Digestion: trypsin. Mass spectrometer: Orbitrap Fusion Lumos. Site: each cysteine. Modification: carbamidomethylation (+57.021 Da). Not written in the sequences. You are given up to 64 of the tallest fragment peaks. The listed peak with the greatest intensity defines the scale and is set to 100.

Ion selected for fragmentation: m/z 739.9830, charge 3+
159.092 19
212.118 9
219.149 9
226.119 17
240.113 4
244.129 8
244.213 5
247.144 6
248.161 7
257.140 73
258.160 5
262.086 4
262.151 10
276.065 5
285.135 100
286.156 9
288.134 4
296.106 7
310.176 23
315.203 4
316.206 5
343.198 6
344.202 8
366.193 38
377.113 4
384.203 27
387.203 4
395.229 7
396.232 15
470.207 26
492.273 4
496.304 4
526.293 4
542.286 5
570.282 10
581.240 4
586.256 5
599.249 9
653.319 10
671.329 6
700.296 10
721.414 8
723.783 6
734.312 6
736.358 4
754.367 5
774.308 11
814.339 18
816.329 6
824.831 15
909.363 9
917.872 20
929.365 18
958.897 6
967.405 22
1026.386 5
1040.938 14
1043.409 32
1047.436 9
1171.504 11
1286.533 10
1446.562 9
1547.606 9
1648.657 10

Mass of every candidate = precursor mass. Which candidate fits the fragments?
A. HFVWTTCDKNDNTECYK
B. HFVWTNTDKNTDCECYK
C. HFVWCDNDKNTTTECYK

A = HFVWTTCDKNDNTECYK. Matched b and y ions per candidate: 24 for A, 14 for B and 12 for C.

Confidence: 99%
Labelled peaks: imm(W) = 159.09; FV-CO internal = 219.15; DK internal = 244.13; FV internal = 247.14; a_2 = 257.14; VW-CO internal = 258.16; TC internal = 262.09; CD internal = 276.07; b_2 = 285.14; VW internal = 286.16; WT internal = 288.13; y_2 = 310.18; b_3-H2O = 366.19; TCD internal = 377.11; b_3 = 384.20; VWT internal = 387.20; y_3 = 470.21; a_4 = 542.29; b_4 = 570.28; y_4-H2O = 581.24; y_9++ = 586.26; y_4 = 599.25; b_5-H2O = 653.32; b_5 = 671.33; y_5 = 700.30; y_11++ = 723.78; p-NH3+++ = 734.31; b_6-H2O = 754.37; y_12++ = 774.31; y_6 = 814.34; y_13++ = 824.83; y_14-NH3++ = 909.36; y_14++ = 917.87; y_7 = 929.37; y_15-NH3++ = 958.90; y_15++ = 967.41; y_8-NH3 = 1026.39; y_16++ = 1040.94; y_8 = 1043.41; b_8 = 1047.44; y_9 = 1171.50; y_10 = 1286.53; y_11 = 1446.56; y_12 = 1547.61; y_13 = 1648.66